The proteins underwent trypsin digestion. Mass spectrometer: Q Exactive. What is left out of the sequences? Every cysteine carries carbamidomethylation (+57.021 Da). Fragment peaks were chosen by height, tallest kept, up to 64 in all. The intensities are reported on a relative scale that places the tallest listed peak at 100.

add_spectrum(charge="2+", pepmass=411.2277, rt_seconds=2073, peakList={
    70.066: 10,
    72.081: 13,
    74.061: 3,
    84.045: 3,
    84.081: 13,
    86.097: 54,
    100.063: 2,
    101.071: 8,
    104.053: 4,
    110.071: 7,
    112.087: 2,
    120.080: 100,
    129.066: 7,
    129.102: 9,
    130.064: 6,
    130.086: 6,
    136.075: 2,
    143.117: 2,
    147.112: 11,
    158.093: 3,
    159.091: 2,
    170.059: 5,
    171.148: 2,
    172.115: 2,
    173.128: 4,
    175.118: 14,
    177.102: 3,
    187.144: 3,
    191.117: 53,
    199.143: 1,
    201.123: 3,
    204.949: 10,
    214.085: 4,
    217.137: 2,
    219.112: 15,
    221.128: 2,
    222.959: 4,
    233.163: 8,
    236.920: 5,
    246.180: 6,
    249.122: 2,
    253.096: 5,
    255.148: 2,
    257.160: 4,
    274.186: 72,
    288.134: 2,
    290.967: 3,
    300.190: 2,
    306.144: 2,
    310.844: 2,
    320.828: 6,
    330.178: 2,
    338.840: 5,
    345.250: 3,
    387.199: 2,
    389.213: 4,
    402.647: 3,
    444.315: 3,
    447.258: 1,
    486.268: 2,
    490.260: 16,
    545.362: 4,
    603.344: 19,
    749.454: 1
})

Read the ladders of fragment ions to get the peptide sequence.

The precursor's neutral mass is 820.441 Da, given m/z 411.2277 and charge 2+.

Beginning at water plus a proton (19.018), read the y ions from the C-terminus:
y1 175.118: +156.100 = R
y2 274.186: +99.068 = V
y3 389.213: +115.027 = D
y4 490.260: +101.047 = T
y5 603.344: +113.084 = L/I
Whole peptide (MH+) minus the last y ion: 218.10 = a gap that fits A + F (order open)

Putting the steps together: [218.10]LTDVR. This is not a full sequence. L is written for L/I.

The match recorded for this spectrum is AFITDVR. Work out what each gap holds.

218.10 = AF (calculated 218.106)
The whole peptide comes to 820.444 Da, against 820.441 measured.

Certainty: 0.99
Peak annotations: imm. V (72.08), imm. T (74.06), imm. L/I (86.10), imm. R-NH3 (112.09), imm. F (120.08), y(1)-NH3+ (158.09), y(1)+ (175.12), a(2)+ (191.12), b(2)+ (219.11), y(2)-NH3+ (257.16), y(2)+ (274.19), y(3)+ (389.21), y(4)+ (490.26), y(5)+ (603.34)
Likely also present: AGFTVVVK, charge 2, m/z 410.75; its peaks: b(2)+ (129.07), y(1)+ (147.11), y(2)+ (246.18), y(3)+ (345.25), y(4)+ (444.32), y(5)+ (545.36), y(7)+ (749.45)